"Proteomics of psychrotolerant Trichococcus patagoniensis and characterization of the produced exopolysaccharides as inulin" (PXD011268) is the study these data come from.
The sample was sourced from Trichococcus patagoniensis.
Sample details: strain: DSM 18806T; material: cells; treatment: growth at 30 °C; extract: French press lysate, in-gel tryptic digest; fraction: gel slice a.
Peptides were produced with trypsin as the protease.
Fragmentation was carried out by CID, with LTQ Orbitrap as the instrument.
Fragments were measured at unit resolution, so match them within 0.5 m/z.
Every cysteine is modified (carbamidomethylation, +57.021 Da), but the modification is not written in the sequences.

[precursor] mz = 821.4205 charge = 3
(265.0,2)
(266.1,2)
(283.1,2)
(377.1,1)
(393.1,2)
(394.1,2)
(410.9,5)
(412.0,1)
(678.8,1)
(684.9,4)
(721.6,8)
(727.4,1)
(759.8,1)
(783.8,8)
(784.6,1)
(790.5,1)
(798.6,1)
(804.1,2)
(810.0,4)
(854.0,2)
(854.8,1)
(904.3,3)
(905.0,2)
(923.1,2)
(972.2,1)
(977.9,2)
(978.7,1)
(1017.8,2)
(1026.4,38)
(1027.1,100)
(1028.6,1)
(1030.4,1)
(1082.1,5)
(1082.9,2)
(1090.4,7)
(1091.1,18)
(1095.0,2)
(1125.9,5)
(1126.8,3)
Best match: NPAQPFTTSSLQQEAANKLNFR
Confidence: fairly confident
Formula: C107H168N32O35
Calculated mass: 2461.2350 Da
Mass error: +1.9 ppm
Share of listed intensity explained: 27%
Backbone bonds with an ion: 4 of 21
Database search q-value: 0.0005
Source protein: DNA topoisomerase 1 (topA, A0A2T5IKX9)
Location: 250-271
Order not shown by the fragments: P5-R22
Peak identities: b3-H2O 265.0; b3 283.1; b4-NH3 394.1; y18³⁺ 684.9; y21³⁺ 783.8; y18²⁺ 1026.4; y19²⁺ 1090.4; y20²⁺ 1125.9